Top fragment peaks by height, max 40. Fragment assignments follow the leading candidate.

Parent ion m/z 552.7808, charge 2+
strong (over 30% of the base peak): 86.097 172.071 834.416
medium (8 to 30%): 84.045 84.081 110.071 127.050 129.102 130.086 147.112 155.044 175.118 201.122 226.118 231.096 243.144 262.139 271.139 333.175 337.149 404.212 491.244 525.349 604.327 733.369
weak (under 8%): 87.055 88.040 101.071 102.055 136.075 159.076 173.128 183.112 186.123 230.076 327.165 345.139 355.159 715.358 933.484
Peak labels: 84.045: immonium E-H2O | 84.081: immonium K-NH3 | 86.097: immonium L/I | 87.055: immonium N | 88.040: immonium D | 102.055: immonium E | 129.102: y1-H2O | 130.086: y1-NH3 | 147.112: y1 | 155.044: b2-NH3 | 159.076: SA internal | 172.071: b2 | 173.128: VT-CO internal | 183.112: VT-H2O internal | 201.122: VT internal | 231.096: TE internal | 243.144: a3 | 262.139: y2 | 271.139: b3 | 333.175: y3 | 345.139: SAAD internal | 355.159: b4-NH3 | 404.212: y4 | 491.244: y5 | 604.327: y6 | 715.358: y7-H2O | 733.369: y7 | 834.416: y8 | 933.484: y9
Best match: GNVTEISAADK (99%)
Modified residues: none; Calculated mass: 1103.5459 Da; Share of listed intensity explained: 83%; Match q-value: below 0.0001; From protein: Xaa-Pro aminopeptidase 1 (XPNPEP1, A0A671WIK1); Organism: Sparus aurata; Measured neutral mass: 1103.547 Da; Order taken from the database: G1-N2

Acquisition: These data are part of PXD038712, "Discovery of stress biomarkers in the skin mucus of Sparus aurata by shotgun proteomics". Sample organism: Sparus aurata. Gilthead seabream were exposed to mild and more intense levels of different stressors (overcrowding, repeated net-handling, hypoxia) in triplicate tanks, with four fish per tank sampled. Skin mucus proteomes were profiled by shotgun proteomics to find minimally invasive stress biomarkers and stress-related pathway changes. The sample: material: skin mucus; treatment: hypoxia. The proteins were cleaved with trypsin. Spectrometer: Q Exactive.